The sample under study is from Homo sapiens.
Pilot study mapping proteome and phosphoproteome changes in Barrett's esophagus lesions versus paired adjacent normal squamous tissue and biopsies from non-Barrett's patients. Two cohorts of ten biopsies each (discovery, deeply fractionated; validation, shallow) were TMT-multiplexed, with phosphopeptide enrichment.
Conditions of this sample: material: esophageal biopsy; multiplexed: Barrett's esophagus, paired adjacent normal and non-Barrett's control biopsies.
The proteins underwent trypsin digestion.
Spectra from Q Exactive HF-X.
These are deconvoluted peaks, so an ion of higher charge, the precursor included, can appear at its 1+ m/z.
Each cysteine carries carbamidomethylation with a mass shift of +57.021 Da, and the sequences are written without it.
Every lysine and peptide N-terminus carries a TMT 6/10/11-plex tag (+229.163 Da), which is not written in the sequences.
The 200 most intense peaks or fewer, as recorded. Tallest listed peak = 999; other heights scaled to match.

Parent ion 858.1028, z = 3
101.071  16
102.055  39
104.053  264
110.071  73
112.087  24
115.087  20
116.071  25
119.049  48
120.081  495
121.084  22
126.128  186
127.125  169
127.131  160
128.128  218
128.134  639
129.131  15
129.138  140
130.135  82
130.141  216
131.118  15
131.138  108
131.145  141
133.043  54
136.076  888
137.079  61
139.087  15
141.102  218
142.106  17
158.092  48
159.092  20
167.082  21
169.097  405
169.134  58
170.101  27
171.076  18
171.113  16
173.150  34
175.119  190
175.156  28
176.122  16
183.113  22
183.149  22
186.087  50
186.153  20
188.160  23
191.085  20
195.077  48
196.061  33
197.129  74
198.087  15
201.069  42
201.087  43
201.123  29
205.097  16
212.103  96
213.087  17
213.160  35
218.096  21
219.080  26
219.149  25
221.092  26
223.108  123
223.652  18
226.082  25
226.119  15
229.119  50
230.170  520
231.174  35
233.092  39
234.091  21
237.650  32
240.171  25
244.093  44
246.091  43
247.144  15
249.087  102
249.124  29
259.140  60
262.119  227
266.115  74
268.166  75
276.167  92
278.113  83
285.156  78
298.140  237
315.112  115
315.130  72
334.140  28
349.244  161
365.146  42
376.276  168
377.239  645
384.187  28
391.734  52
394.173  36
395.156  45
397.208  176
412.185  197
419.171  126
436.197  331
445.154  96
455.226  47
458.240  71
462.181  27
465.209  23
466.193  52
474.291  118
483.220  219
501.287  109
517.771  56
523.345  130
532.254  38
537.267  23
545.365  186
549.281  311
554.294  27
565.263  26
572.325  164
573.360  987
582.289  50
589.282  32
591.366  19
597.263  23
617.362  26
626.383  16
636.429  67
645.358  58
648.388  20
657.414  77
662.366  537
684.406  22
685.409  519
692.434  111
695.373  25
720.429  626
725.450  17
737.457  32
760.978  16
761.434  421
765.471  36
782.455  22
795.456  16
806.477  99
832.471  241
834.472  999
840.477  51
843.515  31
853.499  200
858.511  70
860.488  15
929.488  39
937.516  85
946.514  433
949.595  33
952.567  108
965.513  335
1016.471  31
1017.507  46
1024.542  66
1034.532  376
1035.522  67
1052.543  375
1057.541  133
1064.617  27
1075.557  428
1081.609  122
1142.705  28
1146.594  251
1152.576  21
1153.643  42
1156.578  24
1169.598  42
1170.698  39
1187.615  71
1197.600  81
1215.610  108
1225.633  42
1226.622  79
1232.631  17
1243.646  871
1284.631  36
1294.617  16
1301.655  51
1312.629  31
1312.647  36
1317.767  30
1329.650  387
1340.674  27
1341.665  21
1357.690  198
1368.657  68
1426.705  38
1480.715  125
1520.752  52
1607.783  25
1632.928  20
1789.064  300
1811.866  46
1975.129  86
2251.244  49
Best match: FPVFNMSYNPAENAVLLCTR
Est. probability: 99%
Calculated mass: 2571.2817 Da
Intensity explained: 78%
Backbone bonds with an ion: 19 of 19
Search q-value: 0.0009
Neutral mass: 2571.287 Da
Fragment matches:
mz,ion
175.119,y(1)
276.167,y(2)
436.197,y(3)
549.281,y(4)
662.366,y(5)
761.434,y(6)
832.471,y(7)
946.514,y(8)
1075.557,y(9)
1146.594,y(10)
1243.646,y(11)
1357.690,y(12)
1520.752,y(13)
1607.783,y(14)
377.239,b(1)
474.291,b(2)
573.360,b(3)
720.429,b(4)
834.472,b(5)
965.513,b(6)
1052.543,b(7)
1215.610,b(8)
1329.650,b(9)
1426.705,b(10)
1811.866,b(14)
158.092,y(1)-NH3
259.140,y(2)-NH3
419.171,y(3)-NH3
532.254,y(4)-NH3
929.488,y(8)-NH3
1057.541,y(9)-H2O
1225.633,y(11)-H2O
1226.622,y(11)-NH3
1340.674,y(12)-NH3
1034.532,b(7)-H2O
1035.522,b(7)-NH3
1197.600,b(8)-H2O
1312.629,b(9)-NH3
1480.715,b(11)-NH3
349.244,a(1)
545.365,a(3)
692.434,a(4)
806.477,a(5)
937.516,a(6)
1024.542,a(7)
1187.615,a(8)
1301.655,a(9)
141.102,internal PA-CO
169.097,internal PA
169.134,internal PV-CO
171.113,internal AV
186.087,internal NA
191.085,internal MS-CO
197.129,internal PV
201.069,internal MS-H2O
201.087,internal AE
212.103,internal NP
213.160,internal VL
218.096,internal NM-CO
219.080,internal MS
219.149,internal VF-CO
226.082,internal EN-H2O
244.093,internal EN
246.091,internal NM
247.144,internal VF
262.119,internal FN
278.113,internal YN
285.156,internal NAV
298.140,internal PAE
315.130,internal AEN
365.146,internal SYN
412.185,internal NPAE
458.240,internal PVFN
483.220,internal PAENA
582.289,internal PAENAV
589.282,internal PVFNM
102.055,immonium E
104.053,immonium M
112.087,immonium R-NH3
120.081,immonium F
133.043,immonium C(cam)
136.076,immonium Y
230.170,whole tag
126.128,tag reporter
127.125,tag reporter
127.131,tag reporter
128.128,tag reporter
128.134,tag reporter
129.131,tag reporter
129.138,tag reporter
130.135,tag reporter
130.141,tag reporter
131.138,tag reporter
131.145,tag reporter
121.084,immonium F isotope
137.079,immonium Y isotope
142.106,internal PA-CO isotope
170.101,internal PA isotope
176.122,y(1) isotope
231.174,whole tag isotope
1341.665,y(12)-NH3 isotope